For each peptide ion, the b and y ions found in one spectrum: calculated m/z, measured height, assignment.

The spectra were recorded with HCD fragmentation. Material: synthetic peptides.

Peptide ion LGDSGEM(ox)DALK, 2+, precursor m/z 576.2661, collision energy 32
147.113	33	y1+
171.113	46	b2+
260.197	10	y2+
286.140	29	b3+
331.234	13	y3+
373.172	6	b4+
433.700	11	y8++
446.261	5	y4+
491.213	5	y9++
593.296	15	y5+
722.339	12	y6+
779.360	45	y7+
866.392	51	y8+
892.335	5	b9+
981.419	44	y9+
1038.441	100	y10+

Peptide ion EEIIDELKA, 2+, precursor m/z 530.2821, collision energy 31
218.150	57	y2+
259.092	58	b2+
331.234	24	y3+
344.697	6	y6++
372.177	8	b3+
460.277	14	y4+
575.304	100	y5+
688.388	92	y6+
801.472	39	y7+

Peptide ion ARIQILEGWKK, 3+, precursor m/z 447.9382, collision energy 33
147.113	6	y1+
228.146	8	b2+
231.147	1	y3++
235.148	10	b4++
259.658	3	y4++
275.208	21	y2+
291.690	2	b5++
341.230	10	b3+
348.232	1	b6++
380.721	3	y6++
461.287	5	y3+
469.288	100	b4+
518.309	27	y4+
534.303	1	b9++
582.372	63	b5+
647.351	39	y5+
695.456	9	b6+
760.435	17	y6+
824.499	1	b7+
873.519	2	y7+
881.520	1	b8+
1067.600	1	b9+

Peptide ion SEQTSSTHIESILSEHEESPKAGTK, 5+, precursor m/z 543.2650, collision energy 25
147.113	3	y1+
217.082	100	b2+
345.140	11	b3+
376.219	3	y4+
433.877	4	y12+++
446.188	6	b4+
471.572	4	y13+++
538.277	11	y15+++
542.275	12	y10++
606.796	4	y11++
618.986	6	y17+++
650.312	27	y12++
650.804	22	b12++
664.673	6	y18+++
698.355	6	y19+++
706.854	23	y13++
707.346	18	b13++
727.366	15	y20+++
756.377	30	y21+++
790.059	9	y22+++
806.912	9	y15++
871.434	10	y16++

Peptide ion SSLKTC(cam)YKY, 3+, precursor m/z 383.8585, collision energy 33
175.071	35	b2+
182.081	100	y1+
310.176	80	y2+
431.710	35	y6++
473.239	31	y3+
488.252	12	y7++
531.768	6	y8++
633.270	26	y4+
677.329	3	b6+
734.318	68	y5+
862.413	50	y6+

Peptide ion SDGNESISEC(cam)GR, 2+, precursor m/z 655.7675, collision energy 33
175.119	4	y1+
203.066	16	b2+
232.140	7	y2+
260.088	7	b3+
374.131	7	b4+
392.171	20	y3+
469.206	1	y8++
503.173	9	b5+
521.214	16	y4+
608.246	100	y5+
721.330	39	y6+
808.362	74	y7+
937.404	23	y8+
1051.447	5	y9+
1108.469	9	y10+
1223.496	1	y11+

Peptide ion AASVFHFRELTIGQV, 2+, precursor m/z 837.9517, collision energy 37
118.086	10	y1+
143.081	50	b2+
230.114	100	b3+
246.145	15	y2+
303.166	11	y3+
329.182	23	b4+
458.743	11	b8++
476.250	5	b5+
523.264	49	b9++
579.806	38	b10++
600.330	10	y10++
613.309	25	b6+
630.330	49	b11++
760.378	12	b7+
802.433	8	y14++
915.526	17	y8+
916.479	15	b8+
1045.521	22	b9+
1062.594	53	y9+
1158.605	14	b10+
1199.653	62	y10+
1259.653	26	b11+
1346.722	48	y11+
1445.790	5	y12+
1532.822	6	y13+

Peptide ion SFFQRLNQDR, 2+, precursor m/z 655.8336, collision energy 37
175.119	100	y1+
235.108	42	b2+
290.146	7	y2+
382.176	8	b3+
390.214	1	b6++
401.220	3	y6++
418.204	7	y3+
465.249	4	y7++
510.235	1	b4+
511.264	1	b8++
532.247	22	y4+
538.783	8	y8++
612.318	4	y9++
645.331	32	y5+
666.336	15	b5+
779.420	4	b6+
893.463	9	b7+
1021.521	5	b8+
1136.548	36	b9+

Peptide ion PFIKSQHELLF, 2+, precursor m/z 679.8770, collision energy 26
166.086	67	y1+
245.128	27	b2+
279.170	17	y2+
358.213	17	b3+
484.253	24	b8++
540.795	80	b9++
597.338	100	b10++
658.356	21	y5+
967.500	14	b8+
1001.541	13	y8+
1080.584	11	b9+
1114.625	14	y9+